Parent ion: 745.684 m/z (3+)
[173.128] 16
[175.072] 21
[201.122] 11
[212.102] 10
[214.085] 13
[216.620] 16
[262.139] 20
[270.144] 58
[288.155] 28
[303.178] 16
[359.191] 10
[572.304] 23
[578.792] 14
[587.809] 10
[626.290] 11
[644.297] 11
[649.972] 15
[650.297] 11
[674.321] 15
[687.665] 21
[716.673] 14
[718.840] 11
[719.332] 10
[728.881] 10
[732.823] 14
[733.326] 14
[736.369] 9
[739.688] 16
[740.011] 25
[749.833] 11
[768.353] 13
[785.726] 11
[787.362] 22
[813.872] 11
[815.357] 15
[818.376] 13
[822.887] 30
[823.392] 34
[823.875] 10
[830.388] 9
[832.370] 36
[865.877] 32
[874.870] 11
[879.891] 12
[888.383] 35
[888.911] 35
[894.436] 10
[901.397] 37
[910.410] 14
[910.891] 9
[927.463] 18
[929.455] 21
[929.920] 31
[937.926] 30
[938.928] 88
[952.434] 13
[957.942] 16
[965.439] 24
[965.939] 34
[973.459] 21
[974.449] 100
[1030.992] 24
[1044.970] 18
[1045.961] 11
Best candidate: SSLATMAHAQSLVEAQPNVDK plus a calcium ion in place of two protons (+37.947 Da), site not determined
Est. probability: 90%
From protein: 2-oxoglutarate dehydrogenase complex component E1 (Ogdh, Q60597) | Observed mass: 2234.030 Da
Peak identities: 262.139 [y2]; 572.304 [y5]; 718.840 [y13++]; 787.362 [y14++]; 822.887 [y15++]; 938.928 [y17++]; 974.449 [y18++]; 649.972 [y18+++]; 1030.992 [y19++]; 687.665 [y19+++]; 716.673 [y20+++]; 175.072 [b2]; 288.155 [b3]; 359.191 [b4]; 732.823 [b14++]; 768.353 [b15++]; 832.370 [b16++]; 937.926 [b18++]; 1044.970 [b20++]; 674.321 [y12-H2O++]; 813.872 [y15-H2O++]; 879.891 [y16-NH3++]; 929.920 [y17-H2O++]; 965.439 [y18-H2O++]; 965.939 [y18-NH3++]; 270.144 [b3-H2O]; 644.297 [b7-H2O]; 739.688 [p-H2O+++]; 740.011 [p-NH3+++]; 173.128 [internal SL-CO]; 201.122 [internal SL]; 212.102 [internal PN]; 733.326 [b14++ isotope]; 823.392 [y15++ isotope]

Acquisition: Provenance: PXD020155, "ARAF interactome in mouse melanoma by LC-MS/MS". Sample: Mus musculus. Sample conditions: strain: NRAS-mutated mouse melanoma cells; material: cultured melanoma cells; medium: HAM F-12 with 10% fetal bovine serum; extract: anti-ARAF immunoprecipitation, on-bead tryptic digest. Proteins were proteolysed with trypsin. Measured on Q Exactive HF-X (HCD).